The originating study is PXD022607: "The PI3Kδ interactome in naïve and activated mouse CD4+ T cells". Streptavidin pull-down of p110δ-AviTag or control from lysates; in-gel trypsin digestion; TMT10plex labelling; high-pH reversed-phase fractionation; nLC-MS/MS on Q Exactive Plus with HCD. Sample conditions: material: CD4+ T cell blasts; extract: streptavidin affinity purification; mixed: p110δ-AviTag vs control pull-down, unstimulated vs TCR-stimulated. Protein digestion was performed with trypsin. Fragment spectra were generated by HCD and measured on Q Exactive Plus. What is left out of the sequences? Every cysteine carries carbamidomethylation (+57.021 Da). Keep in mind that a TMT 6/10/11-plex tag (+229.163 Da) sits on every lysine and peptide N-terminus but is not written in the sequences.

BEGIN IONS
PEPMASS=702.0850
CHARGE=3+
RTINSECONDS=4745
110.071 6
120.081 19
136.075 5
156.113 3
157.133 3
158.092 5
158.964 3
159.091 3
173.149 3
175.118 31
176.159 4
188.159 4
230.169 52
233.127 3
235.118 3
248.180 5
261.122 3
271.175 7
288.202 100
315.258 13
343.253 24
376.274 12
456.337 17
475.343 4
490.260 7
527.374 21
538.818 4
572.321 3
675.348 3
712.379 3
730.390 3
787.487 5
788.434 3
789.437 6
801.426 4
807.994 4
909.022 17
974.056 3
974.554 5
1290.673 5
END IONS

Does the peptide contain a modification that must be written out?
None.

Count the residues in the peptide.
The peptide is 14 residues long.

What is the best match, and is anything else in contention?
ILAPYLEIKDSDIR
Probability: 0.99

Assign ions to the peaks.
- Imm-Y, 136.08
- y1-NH3, 158.09
- y1, 175.12
- cleaved tag, 230.17
- internal PY-CO, 233.13
- internal PY, 261.12
- y2-NH3, 271.18
- y2, 288.20
- a1, 315.26
- b1, 343.25
- b2, 456.34
- y4, 490.26
- b3, 527.37
- internal KDSD, 675.35
- b5, 787.49
- y11^2, 789.44
- b10^2, 807.99
- b12^2, 909.02

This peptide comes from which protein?
THO complex subunit 1 (Thoc1, Q8R3N6), residues 587 to 600.

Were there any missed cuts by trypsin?
Yes; the enzyme missed 1, after K9.